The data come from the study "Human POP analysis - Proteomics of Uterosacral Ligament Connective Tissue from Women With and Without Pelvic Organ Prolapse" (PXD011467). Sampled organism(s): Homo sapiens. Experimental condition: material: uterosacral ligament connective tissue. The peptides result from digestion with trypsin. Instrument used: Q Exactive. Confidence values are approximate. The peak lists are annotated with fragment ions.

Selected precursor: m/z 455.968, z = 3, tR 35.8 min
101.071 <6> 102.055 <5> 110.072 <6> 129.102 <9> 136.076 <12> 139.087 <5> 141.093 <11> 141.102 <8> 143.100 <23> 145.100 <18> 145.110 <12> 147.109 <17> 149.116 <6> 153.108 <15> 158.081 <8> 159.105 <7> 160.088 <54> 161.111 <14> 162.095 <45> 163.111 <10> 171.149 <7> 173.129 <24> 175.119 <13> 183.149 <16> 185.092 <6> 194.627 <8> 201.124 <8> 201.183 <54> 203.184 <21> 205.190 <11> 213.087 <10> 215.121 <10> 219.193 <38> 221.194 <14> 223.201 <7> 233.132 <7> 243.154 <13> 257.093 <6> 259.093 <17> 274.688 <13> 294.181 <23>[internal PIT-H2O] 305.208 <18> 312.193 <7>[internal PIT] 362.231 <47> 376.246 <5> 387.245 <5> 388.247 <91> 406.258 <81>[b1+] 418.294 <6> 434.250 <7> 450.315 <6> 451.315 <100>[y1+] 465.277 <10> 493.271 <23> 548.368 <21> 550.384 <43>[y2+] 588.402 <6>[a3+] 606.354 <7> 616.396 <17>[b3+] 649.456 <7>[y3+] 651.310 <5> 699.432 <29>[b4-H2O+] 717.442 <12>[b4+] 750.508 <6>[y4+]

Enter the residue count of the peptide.
7 residues long.

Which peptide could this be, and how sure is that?
[iTRAQ8plex]-TPITVVK[iTRAQ8plex]
Estimated confidence: confident
Alternative assignments: none in contention